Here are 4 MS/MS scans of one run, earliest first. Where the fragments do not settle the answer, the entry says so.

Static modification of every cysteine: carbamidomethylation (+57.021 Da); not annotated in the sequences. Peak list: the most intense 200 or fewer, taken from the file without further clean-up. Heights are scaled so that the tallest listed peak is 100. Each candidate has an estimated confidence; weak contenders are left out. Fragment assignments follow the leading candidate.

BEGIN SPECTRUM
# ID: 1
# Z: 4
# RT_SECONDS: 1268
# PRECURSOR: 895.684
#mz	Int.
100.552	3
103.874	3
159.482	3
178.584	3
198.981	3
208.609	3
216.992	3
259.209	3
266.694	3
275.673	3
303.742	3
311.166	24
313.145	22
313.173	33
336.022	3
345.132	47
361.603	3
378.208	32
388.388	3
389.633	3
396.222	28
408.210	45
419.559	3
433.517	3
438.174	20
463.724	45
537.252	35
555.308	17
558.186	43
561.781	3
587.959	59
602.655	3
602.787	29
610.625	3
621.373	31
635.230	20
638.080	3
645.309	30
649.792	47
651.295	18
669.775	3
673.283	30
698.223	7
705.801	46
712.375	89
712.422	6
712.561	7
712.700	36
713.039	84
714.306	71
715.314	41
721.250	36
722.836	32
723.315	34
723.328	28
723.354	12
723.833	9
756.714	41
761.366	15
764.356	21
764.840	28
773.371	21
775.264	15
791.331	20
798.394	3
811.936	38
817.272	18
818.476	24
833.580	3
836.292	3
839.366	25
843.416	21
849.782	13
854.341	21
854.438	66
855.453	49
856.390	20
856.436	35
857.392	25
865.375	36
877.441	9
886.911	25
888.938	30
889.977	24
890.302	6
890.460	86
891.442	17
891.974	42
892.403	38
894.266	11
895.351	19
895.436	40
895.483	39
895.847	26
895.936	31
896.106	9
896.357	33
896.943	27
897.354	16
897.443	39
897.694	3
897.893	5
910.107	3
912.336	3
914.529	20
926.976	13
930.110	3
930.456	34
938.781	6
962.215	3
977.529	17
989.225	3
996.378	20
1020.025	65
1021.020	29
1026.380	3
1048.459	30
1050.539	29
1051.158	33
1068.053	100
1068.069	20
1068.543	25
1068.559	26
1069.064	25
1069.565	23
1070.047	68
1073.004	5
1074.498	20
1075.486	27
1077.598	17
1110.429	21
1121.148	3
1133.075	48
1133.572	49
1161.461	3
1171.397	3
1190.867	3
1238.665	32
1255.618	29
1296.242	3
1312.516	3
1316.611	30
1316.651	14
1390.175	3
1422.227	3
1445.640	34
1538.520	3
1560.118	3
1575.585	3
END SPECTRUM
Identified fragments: none made
Sequence: no confident match

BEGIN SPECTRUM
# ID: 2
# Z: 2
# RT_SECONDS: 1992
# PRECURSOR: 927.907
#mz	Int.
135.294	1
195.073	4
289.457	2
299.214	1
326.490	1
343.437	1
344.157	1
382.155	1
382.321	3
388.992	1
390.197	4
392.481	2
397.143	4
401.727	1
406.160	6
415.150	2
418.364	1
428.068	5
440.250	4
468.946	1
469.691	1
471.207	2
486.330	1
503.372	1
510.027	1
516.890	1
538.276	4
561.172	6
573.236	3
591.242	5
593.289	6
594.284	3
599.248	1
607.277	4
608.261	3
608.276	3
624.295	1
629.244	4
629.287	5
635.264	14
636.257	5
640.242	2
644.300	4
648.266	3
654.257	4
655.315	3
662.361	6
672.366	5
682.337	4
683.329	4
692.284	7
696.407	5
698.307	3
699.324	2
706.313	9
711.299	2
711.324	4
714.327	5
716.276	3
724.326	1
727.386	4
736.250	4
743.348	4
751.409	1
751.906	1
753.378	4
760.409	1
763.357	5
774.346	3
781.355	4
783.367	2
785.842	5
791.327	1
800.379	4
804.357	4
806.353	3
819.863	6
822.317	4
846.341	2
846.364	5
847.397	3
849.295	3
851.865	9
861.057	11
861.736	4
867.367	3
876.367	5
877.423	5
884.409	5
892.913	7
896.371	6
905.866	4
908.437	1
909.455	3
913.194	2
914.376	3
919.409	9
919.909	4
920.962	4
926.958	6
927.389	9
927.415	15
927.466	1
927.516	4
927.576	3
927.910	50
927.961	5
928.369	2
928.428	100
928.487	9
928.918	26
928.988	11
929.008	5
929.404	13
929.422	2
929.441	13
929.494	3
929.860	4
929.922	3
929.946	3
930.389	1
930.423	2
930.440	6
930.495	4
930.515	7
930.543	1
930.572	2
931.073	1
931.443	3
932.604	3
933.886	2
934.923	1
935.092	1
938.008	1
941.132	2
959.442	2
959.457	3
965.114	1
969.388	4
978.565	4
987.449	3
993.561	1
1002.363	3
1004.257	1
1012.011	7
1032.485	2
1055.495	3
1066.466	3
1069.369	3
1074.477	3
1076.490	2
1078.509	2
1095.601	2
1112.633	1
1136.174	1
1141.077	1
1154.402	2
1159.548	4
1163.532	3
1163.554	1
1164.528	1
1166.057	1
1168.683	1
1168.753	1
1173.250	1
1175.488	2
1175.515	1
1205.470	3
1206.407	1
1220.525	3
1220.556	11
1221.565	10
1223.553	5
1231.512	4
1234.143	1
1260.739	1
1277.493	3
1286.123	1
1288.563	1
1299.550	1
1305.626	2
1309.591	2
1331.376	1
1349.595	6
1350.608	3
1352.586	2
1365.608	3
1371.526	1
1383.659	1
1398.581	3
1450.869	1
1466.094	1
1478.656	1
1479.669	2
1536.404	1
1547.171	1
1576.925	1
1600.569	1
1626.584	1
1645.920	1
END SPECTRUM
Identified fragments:
m/z 927.910: prec++
m/z 635.264: b5+
m/z 1220.556: y12+
m/z 1221.565: y12+ isotope
m/z 919.409: prec-NH3++
m/z 706.313: y6-H2O+
m/z 692.284: b6+
m/z 593.289: y5+
m/z 896.371: y8+
m/z 1349.595: y13+
m/z 846.364: b8+
m/z 919.909: prec-NH3++ isotope
m/z 781.355: y7+
m/z 931.443: a9+
m/z 1350.608: y13+ isotope
m/z 1066.466: y10+
m/z 1074.477: b10+
m/z 1163.532: y11+
m/z 959.457: b9+
m/z 1479.669: y14+ isotope
m/z 1164.528: y11+ isotope
m/z 1478.656: y14+
m/z 724.326: y6+
Sequence: FTQEEGPGIDGMTTSER
Assignment confidence: almost certain, 99%
PTMs: none; Elemental formula: C76H119N21O31S; From protein: Symplekin (SYMPK, Q92797)

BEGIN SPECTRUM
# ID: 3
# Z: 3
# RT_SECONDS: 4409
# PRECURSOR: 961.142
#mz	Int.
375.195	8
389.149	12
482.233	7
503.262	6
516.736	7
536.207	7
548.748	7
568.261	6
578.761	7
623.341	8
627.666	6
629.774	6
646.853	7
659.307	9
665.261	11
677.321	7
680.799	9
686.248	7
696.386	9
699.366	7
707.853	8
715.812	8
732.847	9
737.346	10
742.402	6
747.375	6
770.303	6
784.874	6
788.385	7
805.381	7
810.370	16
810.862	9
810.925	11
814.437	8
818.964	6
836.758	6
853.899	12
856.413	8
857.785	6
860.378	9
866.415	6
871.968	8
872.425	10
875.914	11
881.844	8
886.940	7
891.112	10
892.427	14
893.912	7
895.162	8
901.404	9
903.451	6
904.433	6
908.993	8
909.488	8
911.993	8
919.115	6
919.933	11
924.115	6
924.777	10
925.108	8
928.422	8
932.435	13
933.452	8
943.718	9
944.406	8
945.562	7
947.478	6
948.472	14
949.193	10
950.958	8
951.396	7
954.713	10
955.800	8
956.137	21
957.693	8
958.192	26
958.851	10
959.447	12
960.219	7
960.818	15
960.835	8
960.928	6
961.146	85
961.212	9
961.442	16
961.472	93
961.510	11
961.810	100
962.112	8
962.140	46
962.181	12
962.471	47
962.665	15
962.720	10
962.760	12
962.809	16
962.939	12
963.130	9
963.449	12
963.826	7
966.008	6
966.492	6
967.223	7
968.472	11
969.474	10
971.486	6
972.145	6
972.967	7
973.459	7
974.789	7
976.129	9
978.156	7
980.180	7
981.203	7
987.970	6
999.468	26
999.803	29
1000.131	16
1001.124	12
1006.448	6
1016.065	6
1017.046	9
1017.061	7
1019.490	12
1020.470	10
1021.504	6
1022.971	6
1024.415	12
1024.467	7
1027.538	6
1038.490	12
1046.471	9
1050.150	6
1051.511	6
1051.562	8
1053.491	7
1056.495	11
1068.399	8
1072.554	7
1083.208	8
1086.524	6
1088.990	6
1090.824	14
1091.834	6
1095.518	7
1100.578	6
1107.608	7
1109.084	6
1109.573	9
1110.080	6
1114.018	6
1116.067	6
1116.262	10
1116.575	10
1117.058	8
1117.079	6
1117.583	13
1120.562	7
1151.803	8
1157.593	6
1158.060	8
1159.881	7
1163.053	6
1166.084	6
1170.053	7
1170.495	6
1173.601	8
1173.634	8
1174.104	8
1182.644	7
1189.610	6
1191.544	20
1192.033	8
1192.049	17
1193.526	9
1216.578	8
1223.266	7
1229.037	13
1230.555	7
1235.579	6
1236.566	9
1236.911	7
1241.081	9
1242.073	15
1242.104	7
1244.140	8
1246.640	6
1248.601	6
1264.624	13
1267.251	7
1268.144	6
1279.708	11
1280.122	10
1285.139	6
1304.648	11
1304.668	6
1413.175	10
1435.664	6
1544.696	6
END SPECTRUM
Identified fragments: none made
Sequence: none found

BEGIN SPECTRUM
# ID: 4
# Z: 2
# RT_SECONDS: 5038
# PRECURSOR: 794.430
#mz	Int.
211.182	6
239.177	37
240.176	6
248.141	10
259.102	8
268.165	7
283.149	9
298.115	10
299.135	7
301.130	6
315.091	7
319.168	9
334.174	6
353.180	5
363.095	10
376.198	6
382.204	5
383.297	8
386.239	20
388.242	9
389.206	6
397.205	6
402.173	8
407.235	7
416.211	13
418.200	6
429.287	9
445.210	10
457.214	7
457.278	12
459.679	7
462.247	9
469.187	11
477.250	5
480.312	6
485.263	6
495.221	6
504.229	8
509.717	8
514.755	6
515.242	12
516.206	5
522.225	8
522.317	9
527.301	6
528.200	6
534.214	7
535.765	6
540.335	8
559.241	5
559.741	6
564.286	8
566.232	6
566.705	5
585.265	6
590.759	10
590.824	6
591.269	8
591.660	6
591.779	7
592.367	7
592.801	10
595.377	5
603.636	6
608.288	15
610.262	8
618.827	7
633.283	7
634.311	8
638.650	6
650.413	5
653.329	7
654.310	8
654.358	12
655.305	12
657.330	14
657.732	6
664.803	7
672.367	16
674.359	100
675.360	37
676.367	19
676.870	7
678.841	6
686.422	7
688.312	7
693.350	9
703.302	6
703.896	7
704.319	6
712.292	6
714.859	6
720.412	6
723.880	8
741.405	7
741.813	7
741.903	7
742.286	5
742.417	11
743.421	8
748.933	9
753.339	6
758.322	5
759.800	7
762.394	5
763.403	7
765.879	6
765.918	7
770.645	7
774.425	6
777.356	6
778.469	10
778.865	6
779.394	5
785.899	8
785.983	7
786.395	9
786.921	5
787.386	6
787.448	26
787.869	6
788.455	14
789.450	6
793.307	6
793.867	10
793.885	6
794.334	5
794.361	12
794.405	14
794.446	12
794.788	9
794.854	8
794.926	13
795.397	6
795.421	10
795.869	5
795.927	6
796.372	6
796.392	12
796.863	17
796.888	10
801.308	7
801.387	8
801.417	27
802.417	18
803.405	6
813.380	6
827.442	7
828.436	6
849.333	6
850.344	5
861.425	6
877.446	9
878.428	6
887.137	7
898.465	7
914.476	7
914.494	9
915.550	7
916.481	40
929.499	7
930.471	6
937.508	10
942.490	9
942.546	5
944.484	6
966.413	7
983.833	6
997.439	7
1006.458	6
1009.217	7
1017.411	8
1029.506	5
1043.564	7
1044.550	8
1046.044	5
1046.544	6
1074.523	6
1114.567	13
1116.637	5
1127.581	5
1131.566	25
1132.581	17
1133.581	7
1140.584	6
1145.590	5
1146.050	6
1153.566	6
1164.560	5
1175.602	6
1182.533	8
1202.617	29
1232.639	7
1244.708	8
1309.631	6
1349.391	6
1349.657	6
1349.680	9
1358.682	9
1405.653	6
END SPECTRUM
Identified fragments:
m/z 674.359: y6+
m/z 916.481: y8+
m/z 239.177: b2+
m/z 675.360: y6+ isotope
m/z 1202.617: y11+
m/z 801.417: b7+
m/z 787.448: y7+
m/z 1131.566: y10+
m/z 386.239: b3+
m/z 676.367: y6+ 2nd isotope
m/z 802.417: b7+ isotope
m/z 672.367: b6+
m/z 657.330: y6-NH3+
m/z 788.455: y7+ isotope
m/z 1114.567: y10-NH3+
m/z 654.358: b6-H2O+
m/z 457.278: b4+
m/z 592.801: y11-H2O++
m/z 1349.680: y12+
m/z 786.395: prec-NH3++ isotope
m/z 914.494: b8+
m/z 429.287: a4+
m/z 785.899: prec-NH3++
m/z 1044.550: y9+
m/z 898.465: y8-H2O+
m/z 211.182: a2+
m/z 353.180: PASP internal
Sequence: (+26.02)-VLFASQEIPASPFR
Assignment confidence: highly likely, 85%
PTMs: an acetaldehyde adduct on the N-terminus; From protein: Filamin-B (FLNB, O75369)

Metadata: Species of origin: Homo sapiens. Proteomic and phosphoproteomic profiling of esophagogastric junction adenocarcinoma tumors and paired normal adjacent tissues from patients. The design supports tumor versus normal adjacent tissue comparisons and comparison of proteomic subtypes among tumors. Conditions of this sample: material: esophagogastric junction tissue. The proteins were cleaved with trypsin. Acquired on autoflex.